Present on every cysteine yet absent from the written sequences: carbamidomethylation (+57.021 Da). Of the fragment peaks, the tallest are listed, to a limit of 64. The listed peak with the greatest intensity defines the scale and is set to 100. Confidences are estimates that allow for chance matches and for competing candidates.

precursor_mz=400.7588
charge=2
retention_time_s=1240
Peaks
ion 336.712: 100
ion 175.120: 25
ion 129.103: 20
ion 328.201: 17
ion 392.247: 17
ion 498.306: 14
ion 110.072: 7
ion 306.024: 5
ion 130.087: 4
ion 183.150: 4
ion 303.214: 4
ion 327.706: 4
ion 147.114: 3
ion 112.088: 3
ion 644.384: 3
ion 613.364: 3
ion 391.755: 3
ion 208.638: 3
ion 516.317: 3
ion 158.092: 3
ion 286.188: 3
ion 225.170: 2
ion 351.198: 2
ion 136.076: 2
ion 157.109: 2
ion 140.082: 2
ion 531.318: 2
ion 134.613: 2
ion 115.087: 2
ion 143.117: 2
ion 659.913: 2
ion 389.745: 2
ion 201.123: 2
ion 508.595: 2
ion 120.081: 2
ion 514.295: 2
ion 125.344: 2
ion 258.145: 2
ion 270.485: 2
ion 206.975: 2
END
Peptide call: KGAAGLRK (65%) / QKGAIKR (10%)
Different peptides fit this precursor.
Peaks accounted for for the first candidate: 112.088 = R-NH3 immonium, 129.103 = y1-H2O, 130.087 = y1-NH3, 147.114 = y1, 286.188 = y2-NH3, 303.214 = y2, 327.706 = b7 2+, 328.201 = b4, 336.712 = y7 2+, 391.755 = p-H2O 2+, 392.247 = p-NH3 2+, 498.306 = b6

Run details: Species: Homo sapiens. Recorded for this sample: run type: fraction series; material: kidney cortex biopsy, pooled; fraction: gel slice 07. The protein sample was treated with trypsin for digestion. The experiment used Q Exactive HF as its mass spectrometer.